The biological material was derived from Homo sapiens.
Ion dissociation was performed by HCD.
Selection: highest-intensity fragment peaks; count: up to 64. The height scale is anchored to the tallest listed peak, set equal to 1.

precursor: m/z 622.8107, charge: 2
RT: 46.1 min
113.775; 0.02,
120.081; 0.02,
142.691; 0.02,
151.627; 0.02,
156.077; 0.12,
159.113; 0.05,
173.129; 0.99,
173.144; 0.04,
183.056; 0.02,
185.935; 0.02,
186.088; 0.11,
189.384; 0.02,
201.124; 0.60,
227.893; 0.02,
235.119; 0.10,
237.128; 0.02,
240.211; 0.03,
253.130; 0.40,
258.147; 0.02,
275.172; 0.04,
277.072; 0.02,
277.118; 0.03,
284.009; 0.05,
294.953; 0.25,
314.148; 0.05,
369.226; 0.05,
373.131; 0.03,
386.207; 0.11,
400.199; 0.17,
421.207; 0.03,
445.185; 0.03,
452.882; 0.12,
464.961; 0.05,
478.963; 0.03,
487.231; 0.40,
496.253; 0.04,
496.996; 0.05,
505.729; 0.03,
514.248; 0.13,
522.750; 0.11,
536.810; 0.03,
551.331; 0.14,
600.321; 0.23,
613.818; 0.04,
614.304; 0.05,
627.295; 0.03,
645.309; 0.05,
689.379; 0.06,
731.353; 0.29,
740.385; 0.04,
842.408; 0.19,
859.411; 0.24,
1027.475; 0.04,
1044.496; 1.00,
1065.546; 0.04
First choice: TVGQQMLSFPH
Estimated probability: 0.99
Mods: none | Chemical formula: C55H85N15O16S | Precursor mass error: +3.9 ppm | Bonds covered: 9 of 10 | Source protein: High affinity copper uptake protein 1 (SLC31A1, O15431) | Residues: 122-132 | Taxon: Homo sapiens | Order not shown by the fragments: T1-V2
Annotated peaks:
156.08 → y1
253.13 → y2
400.20 → y3
487.23 → y4
600.32 → y5
731.35 → y6
859.41 → y7
1044.50 → y9
522.75 → y9 2+
201.12 → b2
258.15 → b3
386.21 → b4
645.31 → b6
235.12 → y2-H2O
421.21 → y7-H2O 2+
1027.48 → y9-NH3
496.25 → b5-H2O
627.30 → b6-H2O
740.39 → b7-H2O
173.13 → a2
614.30 → p-NH3 2+
186.09 → GQ internal
314.15 → GQQ internal
445.19 → GQQM internal
120.08 → immonium F